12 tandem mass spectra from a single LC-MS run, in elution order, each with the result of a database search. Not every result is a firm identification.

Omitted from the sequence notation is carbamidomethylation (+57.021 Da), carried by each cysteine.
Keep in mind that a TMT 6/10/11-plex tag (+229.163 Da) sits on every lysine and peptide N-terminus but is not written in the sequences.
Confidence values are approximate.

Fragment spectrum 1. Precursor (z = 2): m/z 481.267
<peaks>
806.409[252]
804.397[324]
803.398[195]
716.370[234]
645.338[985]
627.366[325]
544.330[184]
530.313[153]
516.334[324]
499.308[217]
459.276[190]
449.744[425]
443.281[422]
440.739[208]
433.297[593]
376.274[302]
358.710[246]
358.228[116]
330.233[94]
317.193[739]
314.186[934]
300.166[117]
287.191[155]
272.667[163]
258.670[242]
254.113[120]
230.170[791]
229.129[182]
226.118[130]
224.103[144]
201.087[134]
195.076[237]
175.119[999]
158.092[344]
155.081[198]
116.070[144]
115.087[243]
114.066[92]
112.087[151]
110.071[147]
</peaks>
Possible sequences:
1. GATADAAR, 0.95
Chemical formula: C36[13C]4H69N12[15N]O14 | Species: Homo sapiens | Precursor neutral mass: 960.519 Da
Matched peaks: 175.119 (y1); 317.193 (y3); 287.191 (b1); 358.228 (b2); 459.276 (b3); 530.313 (b4); 645.338 (b5); 716.370 (b6); 158.092 (y1-17); 229.129 (y2-17); 300.166 (y3-17); 330.233 (a2); 112.087 (immonium R-17); 230.170 (whole tag)

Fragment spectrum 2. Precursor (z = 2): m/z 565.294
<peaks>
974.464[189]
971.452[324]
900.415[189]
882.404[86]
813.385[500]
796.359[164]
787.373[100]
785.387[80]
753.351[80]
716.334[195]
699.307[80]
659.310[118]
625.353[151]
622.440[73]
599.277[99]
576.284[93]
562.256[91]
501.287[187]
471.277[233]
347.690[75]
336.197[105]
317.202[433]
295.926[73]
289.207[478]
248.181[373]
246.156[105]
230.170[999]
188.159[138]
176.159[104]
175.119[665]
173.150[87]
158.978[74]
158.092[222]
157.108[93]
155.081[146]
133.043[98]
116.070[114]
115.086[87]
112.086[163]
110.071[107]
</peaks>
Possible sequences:
1. SPGPGSGGER, 0.95
Chemical formula: C43[13C]4H77N14[15N]O17 | Species: Homo sapiens | Precursor neutral mass: 1128.573 Da
Matched peaks: 175.119 (y1); 562.256 (y6); 659.310 (y7); 716.334 (y8); 813.385 (y9); 317.202 (b1); 471.277 (b3); 625.353 (b5); 157.108 (y1-18); 158.092 (y1-17); 699.307 (y8-17); 796.359 (y9-17); 289.207 (a1); 155.081 (PG internal); 112.086 (immonium R-17); 230.170 (whole tag)

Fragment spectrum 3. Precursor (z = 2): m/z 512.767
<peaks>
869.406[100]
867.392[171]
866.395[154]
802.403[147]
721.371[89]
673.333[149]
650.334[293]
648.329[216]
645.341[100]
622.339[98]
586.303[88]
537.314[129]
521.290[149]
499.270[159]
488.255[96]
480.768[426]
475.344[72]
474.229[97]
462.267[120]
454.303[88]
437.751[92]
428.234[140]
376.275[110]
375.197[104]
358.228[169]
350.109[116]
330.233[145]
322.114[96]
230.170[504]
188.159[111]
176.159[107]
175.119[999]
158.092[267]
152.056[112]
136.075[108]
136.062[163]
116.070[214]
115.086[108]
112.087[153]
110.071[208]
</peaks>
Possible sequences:
1. M[Oxidation]GESSLR, 0.55
Precursor neutral mass: 1023.519 Da
Matched peaks: 175.119 (y1); 462.267 (y4); 648.329 (y6); 158.092 (y1-17); 499.270 (b3-64); 586.303 (b4-64); 673.333 (b5-64); 480.768 (p-64^2); 112.087 (immonium R-17); 230.170 (whole tag)

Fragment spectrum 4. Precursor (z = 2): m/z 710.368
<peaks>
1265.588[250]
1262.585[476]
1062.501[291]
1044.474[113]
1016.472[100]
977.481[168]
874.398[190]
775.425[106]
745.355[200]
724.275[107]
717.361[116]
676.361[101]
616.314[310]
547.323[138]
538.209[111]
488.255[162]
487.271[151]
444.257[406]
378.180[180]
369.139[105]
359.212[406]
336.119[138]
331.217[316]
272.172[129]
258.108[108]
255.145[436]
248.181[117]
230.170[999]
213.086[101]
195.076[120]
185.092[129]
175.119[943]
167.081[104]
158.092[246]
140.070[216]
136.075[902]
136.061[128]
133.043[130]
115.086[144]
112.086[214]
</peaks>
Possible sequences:
1. EQLSSSDTAPR, 0.80
Precursor neutral mass: 1418.721 Da
Matched peaks: 175.119 (y1); 272.172 (y2); 444.257 (y4); 359.212 (b1); 487.271 (b2); 158.092 (y1-17); 255.145 (y2-17); 331.217 (a1); 112.086 (immonium R-17); 230.170 (whole tag)

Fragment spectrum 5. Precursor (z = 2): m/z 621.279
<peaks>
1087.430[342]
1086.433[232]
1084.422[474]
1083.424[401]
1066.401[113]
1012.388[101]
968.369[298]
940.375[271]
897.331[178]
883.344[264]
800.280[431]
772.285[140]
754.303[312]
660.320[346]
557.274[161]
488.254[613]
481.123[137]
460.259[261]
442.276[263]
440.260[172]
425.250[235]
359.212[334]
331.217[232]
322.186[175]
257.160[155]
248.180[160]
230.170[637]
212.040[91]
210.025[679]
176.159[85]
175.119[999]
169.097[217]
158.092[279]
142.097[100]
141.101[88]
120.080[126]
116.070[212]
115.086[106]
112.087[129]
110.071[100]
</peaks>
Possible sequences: unidentified
Precursor neutral mass: 1240.543 Da

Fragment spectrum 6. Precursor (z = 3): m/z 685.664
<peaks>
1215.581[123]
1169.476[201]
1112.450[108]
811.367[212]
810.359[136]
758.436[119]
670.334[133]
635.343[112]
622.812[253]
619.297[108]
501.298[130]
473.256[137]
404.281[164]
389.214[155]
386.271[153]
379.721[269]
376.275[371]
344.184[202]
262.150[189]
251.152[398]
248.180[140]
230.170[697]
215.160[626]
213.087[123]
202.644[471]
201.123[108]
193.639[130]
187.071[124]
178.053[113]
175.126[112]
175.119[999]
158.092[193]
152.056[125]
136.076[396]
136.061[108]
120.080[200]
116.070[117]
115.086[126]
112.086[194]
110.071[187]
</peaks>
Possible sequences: not identified
Precursor neutral mass: 2053.970 Da

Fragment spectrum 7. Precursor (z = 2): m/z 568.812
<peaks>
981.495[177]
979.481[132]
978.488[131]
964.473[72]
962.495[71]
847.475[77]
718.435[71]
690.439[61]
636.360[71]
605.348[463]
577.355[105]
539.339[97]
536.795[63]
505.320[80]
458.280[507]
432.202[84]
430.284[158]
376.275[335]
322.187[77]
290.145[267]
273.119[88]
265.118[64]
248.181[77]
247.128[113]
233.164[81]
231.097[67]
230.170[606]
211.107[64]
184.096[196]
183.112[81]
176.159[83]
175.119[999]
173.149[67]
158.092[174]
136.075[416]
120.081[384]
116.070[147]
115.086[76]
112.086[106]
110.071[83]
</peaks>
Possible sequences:
1. EVLFEDR, 0.55
Precursor neutral mass: 1135.609 Da
Matched peaks: 175.119 (y1); 290.145 (y2); 458.280 (b2); 718.435 (b4); 847.475 (b5); 962.495 (b6); 158.092 (y1-17); 273.119 (y2-17); 430.284 (a2); 690.439 (a4); 112.086 (immonium R-17); 120.081 (immonium F); 230.170 (whole tag)

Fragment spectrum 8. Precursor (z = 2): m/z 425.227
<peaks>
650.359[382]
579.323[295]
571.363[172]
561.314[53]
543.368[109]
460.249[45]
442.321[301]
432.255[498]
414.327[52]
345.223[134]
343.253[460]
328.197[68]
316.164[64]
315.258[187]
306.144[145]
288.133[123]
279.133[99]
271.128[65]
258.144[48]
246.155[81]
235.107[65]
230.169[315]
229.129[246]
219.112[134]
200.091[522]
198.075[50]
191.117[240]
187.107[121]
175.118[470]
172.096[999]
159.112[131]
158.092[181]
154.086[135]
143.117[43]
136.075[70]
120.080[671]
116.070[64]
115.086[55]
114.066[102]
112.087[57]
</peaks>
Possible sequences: unidentified
Precursor neutral mass: 848.439 Da

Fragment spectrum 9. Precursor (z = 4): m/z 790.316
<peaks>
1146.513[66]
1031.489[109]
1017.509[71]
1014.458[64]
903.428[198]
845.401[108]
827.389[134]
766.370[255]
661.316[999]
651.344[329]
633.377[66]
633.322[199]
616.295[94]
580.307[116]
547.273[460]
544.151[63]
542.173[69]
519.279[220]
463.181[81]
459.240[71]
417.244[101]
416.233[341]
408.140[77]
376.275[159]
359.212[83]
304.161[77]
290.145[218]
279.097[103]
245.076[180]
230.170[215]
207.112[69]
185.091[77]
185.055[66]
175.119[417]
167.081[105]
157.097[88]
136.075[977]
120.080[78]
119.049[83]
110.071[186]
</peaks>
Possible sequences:
1. EGMNPSYDEYADS[Phospho]DEDQHDAYLER, 0.60
2. EGMNPSYDEY[Phospho]ADSDEDQHDAYLER, 0.20
3. EGMNPSY[Phospho]DEYADSDEDQHDAYLER, 0.10
4. EGMNPS[Phospho]YDEYADSDEDQHDAYLER, 0.05
The doubt is over which residue is modified.
Species: Homo sapiens | Precursor neutral mass: 3157.235 Da
Matched peaks, assuming the first: 175.119 (y1); 304.161 (y2); 417.244 (y3); 580.307 (y4); 651.344 (y5); 766.370 (y6); 903.428 (y7); 1031.489 (y8); 1146.513 (y9); 359.212 (b1); 416.233 (b2); 547.273 (b3); 661.316 (b4); 845.401 (b6); 1014.458 (y8-17); 827.389 (b6-18); 519.279 (a3); 633.322 (a4); 157.097 (PS-28 internal); 167.081 (PS-18 internal); 185.091 (PS internal); 245.076 (DE internal); 279.097 (YD internal); 408.140 (YDE internal); 463.181 (PSYD internal); 110.071 (immonium H); 136.075 (immonium Y); 230.170 (whole tag)

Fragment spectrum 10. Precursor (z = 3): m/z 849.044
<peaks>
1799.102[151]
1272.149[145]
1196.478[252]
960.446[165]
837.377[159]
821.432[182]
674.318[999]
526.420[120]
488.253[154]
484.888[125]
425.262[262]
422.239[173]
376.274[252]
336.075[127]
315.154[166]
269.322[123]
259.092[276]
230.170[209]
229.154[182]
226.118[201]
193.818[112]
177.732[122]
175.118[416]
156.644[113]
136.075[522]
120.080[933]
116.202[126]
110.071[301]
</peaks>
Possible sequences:
1. EEADYEDDFLEYDQEHIR, 0.90
Chemical formula: C108[13C]4H158N25[15N]O42 | Species: Homo sapiens | Precursor neutral mass: 2544.110 Da
Matched peaks: 175.118 (y1); 425.262 (y3); 960.446 (y7); 488.253 (b2); 674.318 (b4); 837.377 (b5); 1196.478 (b8); 110.071 (immonium H); 120.080 (immonium F); 136.075 (immonium Y); 230.170 (whole tag)

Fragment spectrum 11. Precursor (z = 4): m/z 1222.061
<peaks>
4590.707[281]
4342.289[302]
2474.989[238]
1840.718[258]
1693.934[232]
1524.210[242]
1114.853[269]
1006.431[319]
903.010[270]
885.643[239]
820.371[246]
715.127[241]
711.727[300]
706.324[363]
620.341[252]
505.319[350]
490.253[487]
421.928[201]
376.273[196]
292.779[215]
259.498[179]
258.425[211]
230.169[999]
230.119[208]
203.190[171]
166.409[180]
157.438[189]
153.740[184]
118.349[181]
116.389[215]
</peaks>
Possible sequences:
1. MESEGGADDSAEEGDLLDDDDNEDRGDDQLELIKDDEK, 0.60
Precursor neutral mass: 4884.215 Da
Matched peaks: 376.273 (y1); 505.319 (y2); 620.341 (y3); 490.253 (b2); 706.324 (b4); 820.371 (b6); 1006.431 (b8); 1840.718 (b32^2); 230.169 (whole tag)

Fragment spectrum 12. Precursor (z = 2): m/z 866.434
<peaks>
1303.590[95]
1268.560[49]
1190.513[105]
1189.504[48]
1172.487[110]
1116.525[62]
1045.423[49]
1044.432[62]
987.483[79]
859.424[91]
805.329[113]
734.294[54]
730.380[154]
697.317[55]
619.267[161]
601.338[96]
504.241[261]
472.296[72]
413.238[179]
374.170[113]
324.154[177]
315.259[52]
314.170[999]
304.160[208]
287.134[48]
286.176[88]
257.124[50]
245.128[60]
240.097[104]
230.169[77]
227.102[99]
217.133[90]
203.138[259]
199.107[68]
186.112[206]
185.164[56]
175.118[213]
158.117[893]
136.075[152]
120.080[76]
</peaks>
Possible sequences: no confident match
Precursor neutral mass: 1730.853 Da

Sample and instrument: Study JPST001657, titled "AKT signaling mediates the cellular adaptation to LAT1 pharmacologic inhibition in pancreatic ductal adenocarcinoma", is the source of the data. Species: Homo sapiens. The study asks how pancreatic cancer cells adapt to pharmacologic inhibition of the amino acid transporter LAT1. MIA PaCa-2 cells were treated with the LAT1 inhibitor JPH203, and a second experiment combined it with the AKT inhibitor MK-2206. Each experiment is one TMT-multiplexed set: the phosphoproteomics set was enriched by IMAC and run as several fractions, and the combination set was run as two runs. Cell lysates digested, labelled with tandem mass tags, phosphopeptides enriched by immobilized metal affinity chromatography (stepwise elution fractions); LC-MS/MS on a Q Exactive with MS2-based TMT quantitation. Recorded for this sample: strain: MIA PaCa-2; material: cells. enzyme=trypsin. Acquisition was done on Q Exactive.